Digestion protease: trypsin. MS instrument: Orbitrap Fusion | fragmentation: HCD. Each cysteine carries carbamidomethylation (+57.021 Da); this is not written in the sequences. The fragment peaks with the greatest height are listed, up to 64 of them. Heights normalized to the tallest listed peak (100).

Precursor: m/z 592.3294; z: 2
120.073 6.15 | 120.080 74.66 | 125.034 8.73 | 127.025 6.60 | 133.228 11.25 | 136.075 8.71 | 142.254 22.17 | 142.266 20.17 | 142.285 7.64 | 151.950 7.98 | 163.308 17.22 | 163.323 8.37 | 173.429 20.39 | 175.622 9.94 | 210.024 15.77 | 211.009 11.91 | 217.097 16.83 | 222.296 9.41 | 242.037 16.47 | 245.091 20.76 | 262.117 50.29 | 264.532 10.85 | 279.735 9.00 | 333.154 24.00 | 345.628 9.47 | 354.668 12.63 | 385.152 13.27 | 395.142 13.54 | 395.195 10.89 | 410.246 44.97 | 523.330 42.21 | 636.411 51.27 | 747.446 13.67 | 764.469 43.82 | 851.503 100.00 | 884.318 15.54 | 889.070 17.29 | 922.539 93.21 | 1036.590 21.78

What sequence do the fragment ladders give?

The precursor sits at m/z 592.3294 with charge 2+, so the neutral mass is 1182.644 Da.

y ions, from the C-terminus, starting at water plus a proton (19.018):
y? 410.246: +391.228 = a stretch of undetermined residues
y? 523.330: +113.084 = L/I
y? 636.411: +113.081 = L/I
y? 764.469: +128.058 = Q
y? 851.503: +87.034 = S
y? 922.539: +71.036 = A
y? 1036.590: +114.051 = N
Intact peptide (MH+) less the final y ion: 147.06 = F

Reading from the N-terminal end, the b series starts at a proton (1.007):
b2 262.117: +261.110 = perhaps F + N (order unknown)
b3 333.154: +71.037 = A

What the steps support is FNASQLL<391.228>; they leave the rest open. L = Leu or Ile.

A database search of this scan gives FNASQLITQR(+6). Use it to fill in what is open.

391.228 Da is TQR(+6), whose residues add up to 391.227.
The whole peptide comes to 1182.645 Da, against 1182.644 measured.

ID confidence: firm
Identified fragments:
- 120.08: Imm-F
- 245.09: b2-NH3
- 262.12: b2
- 333.15: b3
- 410.25: y3
- 523.33: y4
- 636.41: y5
- 747.45: y6-NH3
- 764.47: y6
- 851.50: y7
- 922.54: y8
- 1036.59: y9